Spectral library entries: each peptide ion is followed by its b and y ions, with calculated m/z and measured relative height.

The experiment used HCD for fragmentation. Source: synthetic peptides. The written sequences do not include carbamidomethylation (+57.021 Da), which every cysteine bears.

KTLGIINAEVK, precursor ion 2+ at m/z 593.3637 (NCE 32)
147.11 / 53 <y1>
230.15 / 30 <b2>
246.18 / 70 <y2>
343.23 / 12 <b3>
370.74 / 3 <b7++>
375.22 / 9 <y3>
393.74 / 1 <y7++>
400.26 / 4 <b4>
406.26 / 5 <b8++>
446.26 / 15 <y4>
470.78 / 2 <b9++>
478.79 / 2 <y9++>
513.34 / 23 <b5>
520.31 / 2 <b10++>
560.30 / 35 <y5>
626.42 / 11 <b6>
673.39 / 53 <y6>
740.47 / 6 <b7>
786.47 / 16 <y7>
811.50 / 12 <b8>
843.49 / 86 <y8>
940.55 / 38 <b9>
956.58 / 100 <y9>
1039.61 / 22 <b10>
1057.63 / 82 <y10>

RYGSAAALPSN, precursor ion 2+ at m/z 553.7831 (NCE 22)
133.06 / 4 <y1>
220.09 / 2 <y2>
317.15 / 78 <y3>
339.17 / 1 <b7++>
395.71 / 3 <b8++>
430.23 / 5 <y4>
444.24 / 3 <b9++>
487.76 / 1 <b10++>
501.27 / 1 <y5>
535.26 / 1 <b5>
606.30 / 2 <b6>
677.34 / 11 <b7>
790.42 / 100 <b8>
974.51 / 4 <b10>

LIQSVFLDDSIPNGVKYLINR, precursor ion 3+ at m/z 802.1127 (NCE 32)
175.12 / 8 <y1>
227.18 / 20 <b2>
289.16 / 5 <y2>
355.23 / 17 <b3>
402.25 / 6 <y3>
403.75 / 2 <y6++>
442.27 / 8 <b4>
515.33 / 7 <y4>
541.33 / 1 <b5>
587.34 / 54 <y10++>
643.88 / 6 <y11++>
678.39 / 12 <y5>
687.40 / 9 <y12++>
688.40 / 4 <b6>
744.91 / 8 <y13++>
802.43 / 34 <y14++>
806.49 / 12 <y6>
858.97 / 19 <y15++>
905.56 / 2 <y7>
932.50 / 36 <y16++>
962.58 / 6 <y8>
982.04 / 5 <y17++>
1025.55 / 14 <y18++>
1076.62 / 5 <y9>
1089.58 / 6 <y19++>
1173.67 / 100 <y10>
1286.76 / 3 <y11>
1373.79 / 4 <y12>
1488.82 / 4 <y13>
1603.84 / 3 <y14>
1716.93 / 2 <y15>

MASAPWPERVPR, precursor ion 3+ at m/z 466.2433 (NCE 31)
175.12 / 5 <y1>
203.08 / 12 <b2>
264.17 / 2 <y4++>
272.17 / 12 <y2>
290.12 / 4 <b3>
371.24 / 2 <y3>
377.22 / 7 <y6++>
470.26 / 4 <y7++>
518.79 / 52 <y8++>
527.34 / 3 <y4>
554.31 / 14 <y9++>
597.82 / 100 <y10++>
633.34 / 73 <y11++>
656.38 / 1 <y5>
753.44 / 4 <y6>
939.52 / 1 <y7>
1036.57 / 1 <y8>

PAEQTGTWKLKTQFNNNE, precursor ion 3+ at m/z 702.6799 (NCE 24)
148.06 / 59 <y1>
169.10 / 100 <b2>
262.10 / 81 <y2>
298.14 / 52 <b3>
376.15 / 33 <y3>
426.20 / 39 <b4>
490.19 / 23 <y4>
500.25 / 8 <b9++>
527.25 / 24 <b5>
554.28 / 3 <y9++>
556.79 / 41 <b10++>
584.27 / 8 <b6>
618.32 / 12 <y10++>
620.84 / 46 <b11++>
637.26 / 20 <y5>
671.36 / 22 <b12++>
685.32 / 92 <b7>
711.36 / 6 <y11++>
735.39 / 51 <b13++>
761.89 / 5 <y12++>
765.32 / 5 <y6>
790.40 / 16 <y13++>
808.93 / 43 <b14++>
840.92 / 26 <y14++>
865.95 / 50 <b15++>
871.39 / 19 <b8>
904.95 / 27 <y15++>
922.97 / 62 <b16++>
969.47 / 76 <y16++>
979.99 / 36 <b17++>
994.46 / 15 <y8>
999.49 / 8 <b9>
1004.99 / 52 <y17++>
1107.54 / 17 <y9>
1112.57 / 6 <b10>
1235.64 / 3 <y10>

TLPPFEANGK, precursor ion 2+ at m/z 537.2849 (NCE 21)
147.11 / 1 <y1>
215.14 / 5 <b2>
312.19 / 1 <b3>
318.18 / 1 <y3>
381.69 / 1 <y7++>
389.21 / 1 <y4>
430.22 / 100 <y8++>
486.76 / 1 <y9++>
518.26 / 1 <y5>
556.31 / 1 <b5>
665.33 / 1 <y6>
762.38 / 2 <y7>
859.43 / 9 <y8>